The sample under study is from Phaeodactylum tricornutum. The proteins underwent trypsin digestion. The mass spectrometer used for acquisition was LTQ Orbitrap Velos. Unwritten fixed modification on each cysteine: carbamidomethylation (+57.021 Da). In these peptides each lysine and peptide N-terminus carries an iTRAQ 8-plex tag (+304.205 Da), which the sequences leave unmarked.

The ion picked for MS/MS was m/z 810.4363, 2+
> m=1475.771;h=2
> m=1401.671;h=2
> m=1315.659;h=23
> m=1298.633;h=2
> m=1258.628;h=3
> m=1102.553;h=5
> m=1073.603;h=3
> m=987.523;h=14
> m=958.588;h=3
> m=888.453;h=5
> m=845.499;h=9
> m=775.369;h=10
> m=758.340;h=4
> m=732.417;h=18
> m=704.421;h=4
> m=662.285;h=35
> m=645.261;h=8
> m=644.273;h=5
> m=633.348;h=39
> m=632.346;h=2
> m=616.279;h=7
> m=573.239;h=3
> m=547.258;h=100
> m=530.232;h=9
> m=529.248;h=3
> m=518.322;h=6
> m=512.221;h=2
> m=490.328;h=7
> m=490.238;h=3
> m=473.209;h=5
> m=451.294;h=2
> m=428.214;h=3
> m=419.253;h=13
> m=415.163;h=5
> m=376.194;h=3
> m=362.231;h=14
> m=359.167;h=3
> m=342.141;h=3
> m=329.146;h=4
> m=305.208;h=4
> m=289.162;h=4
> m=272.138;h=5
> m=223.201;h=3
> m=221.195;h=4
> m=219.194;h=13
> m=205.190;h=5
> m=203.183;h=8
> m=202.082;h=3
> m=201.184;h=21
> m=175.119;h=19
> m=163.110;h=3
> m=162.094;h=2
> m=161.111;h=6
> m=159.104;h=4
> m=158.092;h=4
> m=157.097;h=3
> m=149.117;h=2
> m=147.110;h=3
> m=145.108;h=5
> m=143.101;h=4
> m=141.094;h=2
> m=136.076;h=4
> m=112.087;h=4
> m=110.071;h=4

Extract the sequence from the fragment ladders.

The precursor is at m/z 810.4363, its charge is 2+, and its neutral mass is 1618.858 Da.

Reading from the C-terminal end, the y series starts at water plus a proton (19.018):
y1 175.119: +156.101 = R
y2 289.162: +114.043 = N
y3 376.194: +87.032 = S
y4 490.238: +114.044 = N
y5 547.258: +57.020 = G
y6 662.285: +115.027 = a mass that would fit D
y7 775.369: +113.084 = L/I
y8 888.453: +113.084 = L/I
y9 987.523: +99.070 = V
y10 1102.553: +115.030 = D
y12 1258.628: +156.075 = a gap that may be G + V (this step gives no order)
Going from the last y ion to the whole peptide (MH+): 361.24 = G with the terminal +304.21

b ions: N-terminus first, starting mass one proton (1.007):
b1 362.231: +361.224 = G with the terminal +304.21
b2 419.253: +57.022 = G
b3 518.322: +99.069 = V
b4 633.348: +115.026 = D
b5 732.417: +99.069 = V
b6 845.499: +113.082 = L/I
b7 958.588: +113.089 = L/I
b8 1073.603: +115.015 = a mass that would fit D

Reading, N- to C-terminus: GGVDVLL[115.015 Da]GNSNR (unresolved stretches are given as masses). Read L as L or I.

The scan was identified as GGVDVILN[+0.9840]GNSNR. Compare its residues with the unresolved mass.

115.015: N[+0.9840], 115.027 by calculation
Whole peptide: calculated 1618.858 Da, measured 1618.858.

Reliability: 99%
Assigned peaks:
- imm. R-NH3, 112.087
- int(GV), 157.097
- y1-NH3+, 158.092
- y1+, 175.119
- int(NS), 202.082
- y2-NH3+, 272.138
- y2+, 289.162
- y3-NH3+, 359.167
- b1+, 362.231
- y3+, 376.194
- b2+, 419.253
- y4-NH3+, 473.209
- y4+, 490.238
- a3+, 490.328
- b3+, 518.322
- y5-H2O+, 529.248
- y5-NH3+, 530.232
- y5+, 547.258
- b4+, 633.348
- y6-H2O+, 644.273
- y6-NH3+, 645.261
- y6+, 662.285
- a5+, 704.421
- b5+, 732.417
- y7-NH3+, 758.340
- y7+, 775.369
- b6+, 845.499
- y8+, 888.453
- b7+, 958.588
- y9+, 987.523
- b8+, 1073.603
- y10+, 1102.553
- y12+, 1258.628